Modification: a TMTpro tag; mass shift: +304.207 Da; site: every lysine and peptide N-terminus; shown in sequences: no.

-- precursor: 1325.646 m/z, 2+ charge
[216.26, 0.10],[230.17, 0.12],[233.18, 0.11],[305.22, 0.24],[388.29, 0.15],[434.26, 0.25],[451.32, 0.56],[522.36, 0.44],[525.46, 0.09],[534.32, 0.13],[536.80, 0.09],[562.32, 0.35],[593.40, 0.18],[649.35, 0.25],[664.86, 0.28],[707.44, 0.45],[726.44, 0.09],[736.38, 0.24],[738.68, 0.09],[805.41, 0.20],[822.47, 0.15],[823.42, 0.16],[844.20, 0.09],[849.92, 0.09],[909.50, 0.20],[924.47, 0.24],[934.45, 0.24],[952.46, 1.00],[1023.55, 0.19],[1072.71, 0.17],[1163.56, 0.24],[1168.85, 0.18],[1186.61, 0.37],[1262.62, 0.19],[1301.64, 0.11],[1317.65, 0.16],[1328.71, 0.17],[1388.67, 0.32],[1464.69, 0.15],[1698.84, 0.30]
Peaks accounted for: tag ion 305.22; b1 434.26; y1 451.32; y2 522.36; a3 534.32; b3 562.32; y3 593.40; b4 649.35; y4 707.44; b5 736.38; b6-H2O 805.41; y5 822.47; b6 823.42; y13++ 849.92; y6 909.50; a7 924.47; b7-H2O 934.45; b7 952.46; y7 1023.55; b9 1163.56; y8 1186.61; b10 1262.62; y9 1301.64; y10 1388.67; b12 1464.69; y13 1698.84
Best hit: EGASSSEPNVSDYNSDNAAK (0.99)
Share of listed intensity explained: 79% | Bonds covered: 17 of 19 | From protein: Diacylglycerol kinase gamma (Dgkg, Q91WG7) | Location: 93-112 | Precursor neutral mass: 2649.277 Da | Residues whose order the peaks leave open: G2-A3, P8-N9

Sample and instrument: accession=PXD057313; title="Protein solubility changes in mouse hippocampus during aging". The sample analysed here came from Mus musculus. The sample: run type: fraction series; material: hippocampus; fraction: 20. For digestion, trypsin was used. The peptide ions were fragmented by HCD; the mass spectrometer was Orbitrap Exploris 480.